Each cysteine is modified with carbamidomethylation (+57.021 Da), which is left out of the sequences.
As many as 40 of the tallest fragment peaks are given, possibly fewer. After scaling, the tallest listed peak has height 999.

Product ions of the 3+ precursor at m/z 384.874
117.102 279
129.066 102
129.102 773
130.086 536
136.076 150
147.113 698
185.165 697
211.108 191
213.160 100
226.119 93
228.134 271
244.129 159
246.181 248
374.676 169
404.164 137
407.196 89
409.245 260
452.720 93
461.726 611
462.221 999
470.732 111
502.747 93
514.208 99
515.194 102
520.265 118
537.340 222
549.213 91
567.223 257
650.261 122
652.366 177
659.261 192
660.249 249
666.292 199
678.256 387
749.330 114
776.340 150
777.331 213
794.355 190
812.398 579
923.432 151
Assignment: IVQCDKYVK, probability 0.99
Chemical formula: C51H85N13O15S | Monoisotopic mass: 1151.6009 Da | Bonds covered: 8 of 8 | Precursor neutral mass: 1151.600 Da | Order not fixed by the main ion series: none
Annotated peaks: [(147.113, "y1 +K"), (246.181, "y2 +V"), (409.245, "y3 +Y"), (537.340, "y4 +K"), (652.366, "y5 +D"), (812.398, "y6 +C"), (470.732, "y7++ +Q"), (520.265, "y8++ +V"), (213.160, "b2 +IV"), (129.102, "y1-H2O"), (130.086, "y1-NH3"), (923.432, "y7-NH3"), (461.726, "y7-H2O++"), (462.221, "y7-NH3++"), (185.165, "a2"), (228.134, "internal-VQ"), (244.129, "internal-DK"), (567.223, "internal-CDKY"), (136.076, "Imm-Y")]

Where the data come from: Dissociation method: HCD. No biological sample was used; the peptides were synthesised.